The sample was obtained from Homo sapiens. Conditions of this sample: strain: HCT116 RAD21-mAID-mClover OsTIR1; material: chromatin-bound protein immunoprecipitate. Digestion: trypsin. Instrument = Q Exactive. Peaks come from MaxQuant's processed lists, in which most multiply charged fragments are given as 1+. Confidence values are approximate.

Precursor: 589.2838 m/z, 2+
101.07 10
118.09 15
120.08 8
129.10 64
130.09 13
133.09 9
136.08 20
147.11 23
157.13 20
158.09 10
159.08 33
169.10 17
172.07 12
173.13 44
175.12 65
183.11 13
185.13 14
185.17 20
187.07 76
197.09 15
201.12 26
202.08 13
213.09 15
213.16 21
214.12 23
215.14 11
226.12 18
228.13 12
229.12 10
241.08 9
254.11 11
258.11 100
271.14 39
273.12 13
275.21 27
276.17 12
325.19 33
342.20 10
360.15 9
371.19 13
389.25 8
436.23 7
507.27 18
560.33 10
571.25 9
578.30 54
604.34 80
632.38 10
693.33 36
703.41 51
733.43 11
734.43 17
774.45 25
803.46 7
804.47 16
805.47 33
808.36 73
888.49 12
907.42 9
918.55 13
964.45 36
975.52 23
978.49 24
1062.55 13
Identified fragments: 175.12: y1 +R; 436.23: y3 +NF; 507.27: y4 +A; 578.30: y5 +A; 693.33: y6 +D; 808.36: y7 +D; 907.42: y8 +V; 964.45: y9 +G; 214.12: b2 +VN; 271.14: b3 +G; 158.09: y1-NH3; 197.09: b2-NH3; 254.11: b3-NH3; 258.11: int. DAA; 120.08: imm. F
Candidates:
1. VNGVDDAANFR	0.99
Molecular formula: C49H76N16O18
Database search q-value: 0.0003